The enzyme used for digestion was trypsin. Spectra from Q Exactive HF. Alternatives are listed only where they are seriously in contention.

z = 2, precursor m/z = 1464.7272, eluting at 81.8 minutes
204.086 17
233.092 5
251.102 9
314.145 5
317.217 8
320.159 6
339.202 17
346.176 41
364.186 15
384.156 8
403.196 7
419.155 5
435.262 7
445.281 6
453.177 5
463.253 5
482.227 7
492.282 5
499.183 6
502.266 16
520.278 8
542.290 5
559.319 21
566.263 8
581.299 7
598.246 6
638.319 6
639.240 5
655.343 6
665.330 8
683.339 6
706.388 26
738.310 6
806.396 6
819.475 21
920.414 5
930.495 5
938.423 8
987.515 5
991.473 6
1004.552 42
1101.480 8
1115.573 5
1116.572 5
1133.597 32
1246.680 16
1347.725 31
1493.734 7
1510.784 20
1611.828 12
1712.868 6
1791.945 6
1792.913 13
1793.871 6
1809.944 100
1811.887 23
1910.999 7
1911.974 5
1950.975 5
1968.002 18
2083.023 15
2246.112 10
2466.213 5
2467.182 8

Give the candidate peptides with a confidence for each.
YSLVGYYDGTPTTYTIEGQLFNQAVK [90%]

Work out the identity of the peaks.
[(233.092, "b2-H2O"), (251.102, "b2"), (314.145, "internal NQA"), (317.217, "y3"), (320.159, "internal VGY"), (346.176, "b3-H2O"), (364.186, "b3"), (384.156, "internal GYY"), (435.262, "a4"), (445.281, "y4"), (463.253, "b4"), (492.282, "a5"), (499.183, "internal GYYD"), (502.266, "b5-H2O"), (520.278, "b5"), (542.290, "y5-NH3"), (559.319, "y5"), (655.343, "a6"), (665.330, "b6-H2O"), (683.339, "b6"), (706.388, "y6"), (819.475, "y7"), (930.495, "y8-NH3"), (987.515, "y9-NH3"), (1004.552, "y9"), (1101.480, "b10-H2O"), (1115.573, "y10-H2O"), (1116.572, "y10-NH3"), (1133.597, "y10"), (1246.680, "y11"), (1347.725, "y12"), (1510.784, "y13"), (1611.828, "y14"), (1712.868, "y15"), (1791.945, "y16-H2O"), (1792.913, "y16-NH3"), (1809.944, "y16"), (1910.999, "y17"), (1950.975, "y18-NH3"), (1968.002, "y18"), (2083.023, "y19"), (2246.112, "y20"), (2466.213, "y22")]

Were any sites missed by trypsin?
None present.